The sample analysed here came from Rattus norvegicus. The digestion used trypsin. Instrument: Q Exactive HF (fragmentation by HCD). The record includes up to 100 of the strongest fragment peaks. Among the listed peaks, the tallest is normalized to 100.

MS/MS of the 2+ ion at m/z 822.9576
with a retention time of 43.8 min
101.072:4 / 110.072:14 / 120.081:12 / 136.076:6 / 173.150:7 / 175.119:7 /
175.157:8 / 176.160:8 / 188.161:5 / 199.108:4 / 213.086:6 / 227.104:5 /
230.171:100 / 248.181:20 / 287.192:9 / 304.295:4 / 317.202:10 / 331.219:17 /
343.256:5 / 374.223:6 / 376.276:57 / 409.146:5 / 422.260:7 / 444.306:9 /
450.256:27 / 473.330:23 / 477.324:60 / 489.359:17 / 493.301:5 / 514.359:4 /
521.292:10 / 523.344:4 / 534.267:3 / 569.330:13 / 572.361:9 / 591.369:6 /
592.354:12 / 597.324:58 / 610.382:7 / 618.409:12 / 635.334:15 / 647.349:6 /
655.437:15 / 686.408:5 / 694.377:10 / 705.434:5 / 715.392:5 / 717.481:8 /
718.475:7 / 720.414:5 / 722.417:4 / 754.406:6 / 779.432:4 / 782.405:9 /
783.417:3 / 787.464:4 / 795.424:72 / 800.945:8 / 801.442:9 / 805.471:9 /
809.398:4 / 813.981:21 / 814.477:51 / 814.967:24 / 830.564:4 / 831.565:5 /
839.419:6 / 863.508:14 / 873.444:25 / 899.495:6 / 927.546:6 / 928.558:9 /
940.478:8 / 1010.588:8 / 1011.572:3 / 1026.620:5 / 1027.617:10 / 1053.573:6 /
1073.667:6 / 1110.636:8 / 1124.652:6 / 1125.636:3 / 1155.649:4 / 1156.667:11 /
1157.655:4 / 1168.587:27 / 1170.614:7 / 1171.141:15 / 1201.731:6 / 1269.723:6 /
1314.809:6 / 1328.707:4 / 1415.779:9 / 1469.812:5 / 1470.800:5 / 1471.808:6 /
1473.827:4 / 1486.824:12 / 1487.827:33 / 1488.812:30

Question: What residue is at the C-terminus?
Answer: K (lysine).

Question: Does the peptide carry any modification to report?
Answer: Yes. Modification entry: a TMT 6/10/11-plex tag on the N-terminus and a TMT 6/10/11-plex tag on K11.

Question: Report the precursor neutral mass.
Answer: The m/z less the proton mass (1.00728), all multiplied by 2, is 1643.901 Da.

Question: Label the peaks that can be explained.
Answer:
y1: 376.276
y2: 477.324
y3: 592.354
y4: 705.434
y6: 863.508
y7: 1010.588
y10: 1328.707
b1: 317.202
b2: 374.223
b3: 521.292
b4: 635.334
b5: 782.405
b6: 839.419
b7: 940.478
b8: 1053.573
b9: 1168.587
a3: 493.301
a5: 754.406
imm F: 120.081
whole tag: 230.171

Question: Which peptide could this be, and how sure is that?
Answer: [TMT6plex]-SGFNFGTIDTK[TMT6plex], near certain, 99%

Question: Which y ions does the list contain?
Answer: y1, y2, y3, y4, y6, y7 and y10.

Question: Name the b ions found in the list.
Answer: b1, b2, b3, b4, b5, b6, b7, b8 and b9.